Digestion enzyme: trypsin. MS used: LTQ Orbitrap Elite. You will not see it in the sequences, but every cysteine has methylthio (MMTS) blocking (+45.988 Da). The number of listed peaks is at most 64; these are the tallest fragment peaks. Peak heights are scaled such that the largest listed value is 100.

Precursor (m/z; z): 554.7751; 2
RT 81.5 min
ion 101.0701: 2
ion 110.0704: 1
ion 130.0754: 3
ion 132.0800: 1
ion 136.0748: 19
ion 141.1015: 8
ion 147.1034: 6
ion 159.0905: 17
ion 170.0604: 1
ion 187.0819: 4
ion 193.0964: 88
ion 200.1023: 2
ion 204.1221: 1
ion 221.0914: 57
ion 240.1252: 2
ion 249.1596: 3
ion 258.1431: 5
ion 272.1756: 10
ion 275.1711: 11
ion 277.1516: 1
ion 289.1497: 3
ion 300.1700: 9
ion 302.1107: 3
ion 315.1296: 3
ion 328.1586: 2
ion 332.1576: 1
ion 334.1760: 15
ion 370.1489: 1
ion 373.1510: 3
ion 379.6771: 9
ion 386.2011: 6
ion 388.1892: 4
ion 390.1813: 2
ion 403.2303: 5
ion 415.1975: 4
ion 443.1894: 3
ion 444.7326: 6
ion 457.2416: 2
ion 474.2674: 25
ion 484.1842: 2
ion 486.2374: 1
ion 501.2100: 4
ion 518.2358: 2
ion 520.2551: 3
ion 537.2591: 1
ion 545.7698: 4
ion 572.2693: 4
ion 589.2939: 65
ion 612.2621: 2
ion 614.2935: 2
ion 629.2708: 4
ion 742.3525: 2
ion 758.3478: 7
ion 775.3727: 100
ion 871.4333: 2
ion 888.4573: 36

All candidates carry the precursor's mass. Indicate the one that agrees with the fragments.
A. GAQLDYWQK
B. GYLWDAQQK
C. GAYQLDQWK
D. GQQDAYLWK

The answer is B. Per candidate, the matched b and y ions number 1 for A, 11 for B, 0 for C and 0 for D.

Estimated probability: 99%
Ions assigned: Imm-Q 101.0701, Imm-Y 136.0748, Imm-W 159.0905, a2 193.0964, internal-AQ 200.1023, b2 221.0914, y2-NH3 258.1431, internal-LW-CO 272.1756, y2 275.1711, internal-LW 300.1700, internal-WD 302.1107, internal-DAQ 315.1296, internal-AQQ 328.1586, b3 334.1760, internal-WDA 373.1510, y6-NH3 2+ 379.6771, y3-NH3 386.2011, y6 2+ 388.1892, y3 403.2303, internal-LWD 415.1975, internal-DAQQ 443.1894, y7 2+ 444.7326, y4-NH3 457.2416, y4 474.2674, internal-LWDA 486.2374, internal-WDAQ 501.2100, b4 520.2551, prec-H2O 2+ 545.7698, y5-NH3 572.2693, y5 589.2939, y6-NH3 758.3478, y6 775.3727, y7-NH3 871.4333, y7 888.4573